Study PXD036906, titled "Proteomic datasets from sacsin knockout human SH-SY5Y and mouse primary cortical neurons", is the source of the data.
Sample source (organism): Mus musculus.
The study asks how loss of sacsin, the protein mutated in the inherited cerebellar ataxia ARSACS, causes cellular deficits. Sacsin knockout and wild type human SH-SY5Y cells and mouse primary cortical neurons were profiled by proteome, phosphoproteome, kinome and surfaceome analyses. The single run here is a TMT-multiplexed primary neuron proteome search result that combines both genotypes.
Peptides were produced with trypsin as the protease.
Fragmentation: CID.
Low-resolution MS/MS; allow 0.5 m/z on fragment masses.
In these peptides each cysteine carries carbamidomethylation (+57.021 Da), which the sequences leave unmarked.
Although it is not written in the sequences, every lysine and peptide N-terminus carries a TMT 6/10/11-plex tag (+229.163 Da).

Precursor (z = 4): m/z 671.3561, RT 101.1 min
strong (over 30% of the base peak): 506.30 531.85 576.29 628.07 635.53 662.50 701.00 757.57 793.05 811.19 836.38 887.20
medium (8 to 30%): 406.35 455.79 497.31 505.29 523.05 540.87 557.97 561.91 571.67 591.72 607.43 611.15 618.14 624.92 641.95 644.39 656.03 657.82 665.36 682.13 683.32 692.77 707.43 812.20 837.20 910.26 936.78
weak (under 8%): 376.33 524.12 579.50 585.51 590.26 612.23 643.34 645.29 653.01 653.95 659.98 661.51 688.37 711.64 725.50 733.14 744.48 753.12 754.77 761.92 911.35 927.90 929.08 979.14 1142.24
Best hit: FYAAEVTSALMFLHQHGVIYR
Chance of being right: 99%
Not ruled out: none
Modifications: only the fixed ones; Chemical formula: C123[13C]4H189N30[15N]O31S; Precursor error: -1.4 ppm; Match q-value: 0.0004; Neutral mass: 2681.395 Da
Peak assignments: b5^2 at 406.35, y8^2 or y12^3 at 505.29, y9^2 at 561.91, y5-NH3 at 590.26, y15^3 at 591.72, y5 at 607.43, b3 at 611.15, b3 iso1 at 612.23, y16^3 at 624.92, y10^2 at 635.53, b10^2 at 641.95, y11^2 at 701.00, b11^2 at 707.43, y6 at 744.48, y12^2 at 757.57, y13^2 at 793.05, b5 at 811.19, b5 iso1 at 812.20, y14^2 at 836.38, y15^2 at 887.20, y16^2 at 936.78